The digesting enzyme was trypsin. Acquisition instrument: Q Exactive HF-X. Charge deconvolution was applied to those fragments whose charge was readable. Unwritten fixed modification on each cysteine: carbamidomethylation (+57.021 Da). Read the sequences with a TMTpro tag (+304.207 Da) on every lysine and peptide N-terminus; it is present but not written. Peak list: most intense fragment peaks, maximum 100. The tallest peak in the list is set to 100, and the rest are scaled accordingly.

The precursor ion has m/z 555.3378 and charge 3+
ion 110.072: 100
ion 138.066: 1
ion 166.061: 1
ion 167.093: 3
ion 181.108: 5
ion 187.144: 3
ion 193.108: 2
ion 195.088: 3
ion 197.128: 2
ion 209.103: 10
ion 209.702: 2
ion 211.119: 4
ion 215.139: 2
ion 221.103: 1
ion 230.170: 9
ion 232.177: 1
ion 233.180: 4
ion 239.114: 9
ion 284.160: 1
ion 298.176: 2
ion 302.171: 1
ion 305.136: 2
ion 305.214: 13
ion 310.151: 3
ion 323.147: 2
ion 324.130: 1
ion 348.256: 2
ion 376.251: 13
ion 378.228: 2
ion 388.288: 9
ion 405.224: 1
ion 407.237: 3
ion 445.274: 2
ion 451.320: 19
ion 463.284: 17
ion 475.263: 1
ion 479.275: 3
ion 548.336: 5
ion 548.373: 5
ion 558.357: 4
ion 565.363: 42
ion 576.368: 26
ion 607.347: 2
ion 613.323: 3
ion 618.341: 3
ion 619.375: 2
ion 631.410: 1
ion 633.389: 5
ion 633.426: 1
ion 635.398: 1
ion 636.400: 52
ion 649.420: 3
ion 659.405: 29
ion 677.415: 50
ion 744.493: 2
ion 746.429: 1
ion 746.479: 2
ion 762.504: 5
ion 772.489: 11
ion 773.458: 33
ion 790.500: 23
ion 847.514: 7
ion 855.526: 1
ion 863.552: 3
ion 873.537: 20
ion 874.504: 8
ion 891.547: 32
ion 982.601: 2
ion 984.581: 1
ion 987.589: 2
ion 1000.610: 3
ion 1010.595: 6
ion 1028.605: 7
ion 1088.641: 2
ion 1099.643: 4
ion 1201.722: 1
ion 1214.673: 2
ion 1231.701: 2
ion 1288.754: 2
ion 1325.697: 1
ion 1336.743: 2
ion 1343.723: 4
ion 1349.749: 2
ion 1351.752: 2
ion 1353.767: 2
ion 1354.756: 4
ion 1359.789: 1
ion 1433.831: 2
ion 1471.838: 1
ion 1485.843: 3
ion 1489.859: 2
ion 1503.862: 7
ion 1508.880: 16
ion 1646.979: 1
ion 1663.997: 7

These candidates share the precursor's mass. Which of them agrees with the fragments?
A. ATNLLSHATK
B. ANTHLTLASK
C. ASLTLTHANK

Option C. Matched b and y ion counts: 4 for A, 4 for B and 18 for C.

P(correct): 99%
Peak assignments: imm(H) at 110.072, y3+ at 636.400, b4+ at 677.415, y2+ at 565.363, y4+ at 773.458, b6+ at 891.547, b4-H2O+ at 659.405, b3+ at 576.368, b5+ at 790.500, b6-H2O+ at 873.537, y1+ at 451.320, b2+ at 463.284, intact tag at 305.214, b1+ at 376.251, b5-H2O+ at 772.489, internal HA at 209.103, internal TH at 239.114, y5+ at 874.504, b7+ at 1028.605, prec+ at 1663.997, b7-H2O+ at 1010.595, internal HA-CO at 181.108, y2-NH3+ at 548.336, a5+ at 762.504, a3+ at 548.373, internal TH-CO at 211.119, b3-H2O+ at 558.357, b8+ at 1099.643, a6+ at 863.552, a4+ at 649.420, a7+ at 1000.610, internal THA at 310.151, internal LT-CO at 187.144, y6+ at 987.589, internal LT at 215.139, y9+ at 1288.754, a1+ at 348.256, y7+ at 1088.641, y3-NH3+ at 619.375, b2-H2O+ at 445.274, internal LT-H2O at 197.128, b9++ at 607.347, internal HAN at 323.147, y8+ at 1201.722, internal TH-H2O at 221.103, internal SLT at 302.171, internal SLT-H2O at 284.160